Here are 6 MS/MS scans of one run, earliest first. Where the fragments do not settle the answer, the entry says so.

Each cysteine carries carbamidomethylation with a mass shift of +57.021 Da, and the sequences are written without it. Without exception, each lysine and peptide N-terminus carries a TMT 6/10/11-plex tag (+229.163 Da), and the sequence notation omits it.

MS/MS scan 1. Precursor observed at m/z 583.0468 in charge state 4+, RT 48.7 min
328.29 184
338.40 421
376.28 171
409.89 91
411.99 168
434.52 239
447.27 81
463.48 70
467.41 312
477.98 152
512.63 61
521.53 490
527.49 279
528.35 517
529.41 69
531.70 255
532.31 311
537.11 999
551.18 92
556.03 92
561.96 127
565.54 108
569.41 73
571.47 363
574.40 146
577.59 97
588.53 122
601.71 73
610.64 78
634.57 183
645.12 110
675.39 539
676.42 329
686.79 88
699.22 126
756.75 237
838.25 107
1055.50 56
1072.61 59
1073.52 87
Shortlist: {"CHQYDELLSSPEGHAK": "firm, 99%"}
Mods: only the fixed ones; Calculated monoisotopic mass: 2328.1574 Da; Mass error: +0.3 ppm; Explained intensity: 39%; Bond coverage: 11 of 15; Protein: TBC domain-containing protein kinase-like protein (TBCK, Q8TEA7); Neutral mass: 2328.158 Da; Residues whose order the peaks leave open: C1-H2, P11-H14
Fragment matches: 328.29 (b3^2+), 376.28 (y1), 409.89 (b4^2+), 434.52 (y6^2+), 447.27 (y2), 467.41 (b5^2+), 477.98 (y7^2+), 521.53 (y8^2+), 527.49 (b2), 531.70 (b6^2+), 588.53 (b7^2+), 601.71 (y14^3+), 634.57 (y10^2+), 645.12 (b8^2+), 699.22 (y11^2+), 756.75 (y12^2+), 838.25 (y13^2+)

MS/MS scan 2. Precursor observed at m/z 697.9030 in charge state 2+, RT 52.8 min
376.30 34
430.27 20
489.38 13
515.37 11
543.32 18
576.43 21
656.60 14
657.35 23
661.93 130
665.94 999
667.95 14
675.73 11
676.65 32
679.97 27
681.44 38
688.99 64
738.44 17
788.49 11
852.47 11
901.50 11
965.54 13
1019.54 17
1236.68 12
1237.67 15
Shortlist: {"AEIM[Oxidation]ESIK": "good, 90%"}
Mods: oxidation on M4; Calculated monoisotopic mass: 1393.7892 Da; Mass error: +1.6 ppm; Explained intensity: 13%; Bond coverage: 5 of 7; Protein: Structural maintenance of chromosomes protein 1A (SMC1A, Q14683); Neutral mass: 1393.791 Da; Residues whose order the peaks leave open: A1-E2, M4-E5
Fragment matches: 376.30 (y1), 430.27 (b2), 489.38 (y2), 515.37 (a3), 543.32 (b3), 576.43 (y3), 688.99 (precursor-H2O^2+), 1019.54 (b7)

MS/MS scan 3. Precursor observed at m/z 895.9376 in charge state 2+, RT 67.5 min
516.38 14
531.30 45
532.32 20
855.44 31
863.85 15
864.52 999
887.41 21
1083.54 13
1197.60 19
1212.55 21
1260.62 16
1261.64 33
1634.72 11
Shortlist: {"WDYSATEEGM[Oxidation]K": "tentative, 60%", "none of these": "tentative, 40%"}
Neutral mass: 1789.861 Da
Fragment matches: 531.30 (b2), 532.32 (b2 isotope), 1260.62 (y9)

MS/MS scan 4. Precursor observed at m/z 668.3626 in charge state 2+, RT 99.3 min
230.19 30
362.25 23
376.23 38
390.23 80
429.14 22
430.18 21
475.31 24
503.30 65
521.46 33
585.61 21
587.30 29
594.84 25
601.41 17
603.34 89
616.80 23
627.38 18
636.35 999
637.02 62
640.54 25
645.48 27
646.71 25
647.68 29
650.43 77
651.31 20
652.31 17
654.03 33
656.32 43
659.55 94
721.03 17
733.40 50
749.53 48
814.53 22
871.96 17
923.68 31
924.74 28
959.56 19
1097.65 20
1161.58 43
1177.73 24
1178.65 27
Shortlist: {"M[Oxidation]LQDLLSDR": "good, 90%"}
Mods: oxidation on M1; Calculated monoisotopic mass: 1334.7067 Da; Mass error: +3.0 ppm; Explained intensity: 12%; Bond coverage: 2 of 8; Protein: Myomegalin (PDE4DIP, Q5VU43); Neutral mass: 1334.711 Da; Residues whose order the peaks leave open: M1-D4, L5-D8
Fragment matches: 601.41 (b3-NH3), 603.34 (y5), 659.55 (precursor-H2O^2+), 733.40 (b4), 1161.58 (b8)

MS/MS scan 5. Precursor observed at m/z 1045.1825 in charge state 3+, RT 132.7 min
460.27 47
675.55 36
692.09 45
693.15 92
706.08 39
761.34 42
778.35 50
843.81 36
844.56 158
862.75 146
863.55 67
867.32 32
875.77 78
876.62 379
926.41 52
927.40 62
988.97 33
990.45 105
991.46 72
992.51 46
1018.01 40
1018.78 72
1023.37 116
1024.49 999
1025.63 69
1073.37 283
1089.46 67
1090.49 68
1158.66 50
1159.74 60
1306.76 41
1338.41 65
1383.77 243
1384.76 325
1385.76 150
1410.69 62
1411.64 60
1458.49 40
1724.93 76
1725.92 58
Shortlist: {"DDGNM[Oxidation]PDVPSHPQDPQGPSLEWLK": "good, 90%"}
Mods: oxidation on M5; Calculated monoisotopic mass: 3132.5228 Da; Mass error: +0.9 ppm; Explained intensity: 27%; Bond coverage: 8 of 23; Protein: NADH dehydrogenase [ubiquinone] 1 alpha subcomplex subunit 3 (NDUFA3, O95167); Neutral mass: 3132.526 Da; Residues whose order the peaks leave open: D1-D2, G3-M5, P6-D7, P9-H11, P12-D14, P15-Q16, G17-E21, W22-K24
Fragment matches: 460.27 (b2), 675.55 (y3), 706.08 (b11^2+), 761.34 (b5-NH3), 778.35 (b5), 862.75 (y13^2+), 875.77 (b14^2+), 990.45 (b7), 991.46 (b7 isotope), 1023.37 (y16^2+), 1089.46 (b8), 1158.66 (y8), 1383.77 (y10), 1410.69 (b11), 1411.64 (b11 isotope)

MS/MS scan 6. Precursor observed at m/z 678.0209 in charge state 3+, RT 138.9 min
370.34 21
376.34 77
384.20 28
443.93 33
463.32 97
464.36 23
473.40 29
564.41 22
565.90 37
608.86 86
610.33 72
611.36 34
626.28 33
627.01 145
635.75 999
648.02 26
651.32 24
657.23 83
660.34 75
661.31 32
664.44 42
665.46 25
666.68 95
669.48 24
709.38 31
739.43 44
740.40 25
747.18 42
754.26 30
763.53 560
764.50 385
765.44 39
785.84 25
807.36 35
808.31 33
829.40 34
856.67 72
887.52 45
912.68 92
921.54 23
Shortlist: {"SLSFVPGNDFEM[Oxidation]SK": "firm, 99%"}
Mods: oxidation on M12; Calculated monoisotopic mass: 2031.0389 Da; Mass error: +1.0 ppm; Explained intensity: 54%; Bond coverage: 6 of 13; Protein: AT-rich interactive domain-containing protein 1A (ARID1A, O14497); Neutral mass: 2031.041 Da; Residues whose order the peaks leave open: S1-F4, P6-F10
Fragment matches: 376.34 (y1), 463.32 (y2), 464.36 (y2 isotope), 610.33 (y3), 611.36 (y3 isotope), 635.75 (y9^2+), 664.44 (b4), 739.43 (y4), 740.40 (y4 isotope), 763.53 (b5)

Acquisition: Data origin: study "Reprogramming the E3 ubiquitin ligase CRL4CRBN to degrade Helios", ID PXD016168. Source species: Homo sapiens. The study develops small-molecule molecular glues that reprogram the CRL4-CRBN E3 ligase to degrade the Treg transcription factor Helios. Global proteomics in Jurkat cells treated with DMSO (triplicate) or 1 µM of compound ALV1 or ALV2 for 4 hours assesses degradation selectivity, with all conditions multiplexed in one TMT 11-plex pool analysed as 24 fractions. Recorded for this sample: run type: fraction series; strain: Jurkat; material: cells; health: T-cell acute lymphoblastic leukemia cell line; time: 4 hours; tmt channels: vehicle (DMSO) x3, ALV1 1 µM, ALV2 1 µM; fraction: 7. The peptides come from proteins digested with trypsin. MS2 spectra: CID, acquired on Orbitrap Fusion Lumos. Fragment tolerance: 0.5 m/z.